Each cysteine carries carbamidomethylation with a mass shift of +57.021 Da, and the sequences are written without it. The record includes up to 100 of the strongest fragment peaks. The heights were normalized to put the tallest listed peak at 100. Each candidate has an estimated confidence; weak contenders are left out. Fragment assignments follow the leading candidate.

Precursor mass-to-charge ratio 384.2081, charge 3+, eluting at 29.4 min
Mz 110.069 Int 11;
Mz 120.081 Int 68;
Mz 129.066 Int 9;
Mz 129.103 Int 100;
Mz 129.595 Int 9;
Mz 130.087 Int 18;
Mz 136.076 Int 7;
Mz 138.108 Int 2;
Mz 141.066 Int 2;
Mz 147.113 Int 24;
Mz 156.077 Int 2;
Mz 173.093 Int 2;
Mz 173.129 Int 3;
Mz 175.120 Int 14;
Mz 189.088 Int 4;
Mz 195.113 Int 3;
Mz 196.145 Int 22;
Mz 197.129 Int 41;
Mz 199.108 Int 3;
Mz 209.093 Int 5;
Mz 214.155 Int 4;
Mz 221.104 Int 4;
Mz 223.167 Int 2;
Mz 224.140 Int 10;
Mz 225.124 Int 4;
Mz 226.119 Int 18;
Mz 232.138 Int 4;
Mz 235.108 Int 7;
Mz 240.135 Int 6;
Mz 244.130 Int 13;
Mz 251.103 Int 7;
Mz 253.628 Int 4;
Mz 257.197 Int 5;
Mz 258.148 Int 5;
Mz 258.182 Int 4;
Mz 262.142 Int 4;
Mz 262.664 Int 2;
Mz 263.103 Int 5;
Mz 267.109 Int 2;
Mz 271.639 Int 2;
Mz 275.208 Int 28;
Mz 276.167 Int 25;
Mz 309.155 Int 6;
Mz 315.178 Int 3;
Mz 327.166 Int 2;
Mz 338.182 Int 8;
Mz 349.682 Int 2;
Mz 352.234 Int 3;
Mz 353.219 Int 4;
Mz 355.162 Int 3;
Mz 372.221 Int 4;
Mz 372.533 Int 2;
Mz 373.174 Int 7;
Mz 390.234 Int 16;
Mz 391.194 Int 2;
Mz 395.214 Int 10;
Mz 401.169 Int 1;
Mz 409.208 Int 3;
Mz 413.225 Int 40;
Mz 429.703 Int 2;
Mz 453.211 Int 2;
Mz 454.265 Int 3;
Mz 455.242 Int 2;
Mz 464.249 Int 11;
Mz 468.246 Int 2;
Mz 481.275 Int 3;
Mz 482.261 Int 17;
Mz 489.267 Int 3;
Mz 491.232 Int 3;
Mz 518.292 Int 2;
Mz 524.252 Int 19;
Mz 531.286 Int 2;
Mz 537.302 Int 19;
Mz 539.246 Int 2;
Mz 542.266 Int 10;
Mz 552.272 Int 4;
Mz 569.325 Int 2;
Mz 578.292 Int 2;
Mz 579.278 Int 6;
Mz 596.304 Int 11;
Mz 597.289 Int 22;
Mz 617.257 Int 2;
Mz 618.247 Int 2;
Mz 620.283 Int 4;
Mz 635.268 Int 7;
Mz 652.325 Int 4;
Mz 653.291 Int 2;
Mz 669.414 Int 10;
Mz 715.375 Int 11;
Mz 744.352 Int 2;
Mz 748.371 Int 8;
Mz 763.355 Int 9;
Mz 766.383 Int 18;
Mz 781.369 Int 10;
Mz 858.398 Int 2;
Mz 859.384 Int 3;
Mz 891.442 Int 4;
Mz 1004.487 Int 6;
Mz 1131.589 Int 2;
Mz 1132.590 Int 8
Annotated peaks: 120.081: imm F, 129.103: y1-18, 129.595: y2-17(2+), 130.087: y1-17, 138.108: y2(2+), 147.113: y1, 214.155: a2, 224.140: b2-18, 225.124: b2-17, 257.197: y2-18, 258.182: y2-17, 275.208: y2, 352.234: b3-18, 353.219: b3-17, 355.162: internal KED-18, 372.221: y3-18, 373.174: internal KED, 390.234: y3, 391.194: y6(2+), 429.703: b7-18(2+), 455.242: y7(2+), 481.275: b4-18, 482.261: b4-17, 537.302: y4, 596.304: b5-18, 597.289: b5-17, 652.325: y5, 744.352: b6-17, 763.355: y6-18, 781.369: y6, 858.398: b7-18, 859.384: b7-17, 891.442: y7-18, 1004.487: b8
Best match: QIKEDFDKK
ID confidence: 0.99
Modified residues: none
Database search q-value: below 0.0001
Protein: MICOS complex subunit MIC60 (g.36587, A0A1B6FPY3)
Order not fixed by the main ion series: Q1-I2

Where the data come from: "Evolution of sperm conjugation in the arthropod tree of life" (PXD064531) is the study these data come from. The study traces how sperm conjugation evolved across arthropods and uses comparative proteomics of spermatostyles (sperm conjugate structures) from true bugs to test for molecular convergence with beetles. Spermatostyles pooled from several males were prepared in two replicate samples per species, each split into four gel slices. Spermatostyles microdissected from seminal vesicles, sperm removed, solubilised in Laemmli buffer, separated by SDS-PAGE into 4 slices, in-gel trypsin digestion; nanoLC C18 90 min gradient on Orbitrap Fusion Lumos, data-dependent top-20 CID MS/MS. Recorded for this sample: organism: Cuerna striata; material: spermatostyles (pooled from several males); extract: SDS-PAGE gel slice, in-gel tryptic digest; fraction: gel slice 2. For digestion, trypsin was used. The mass spectrometer was Orbitrap Fusion Lumos.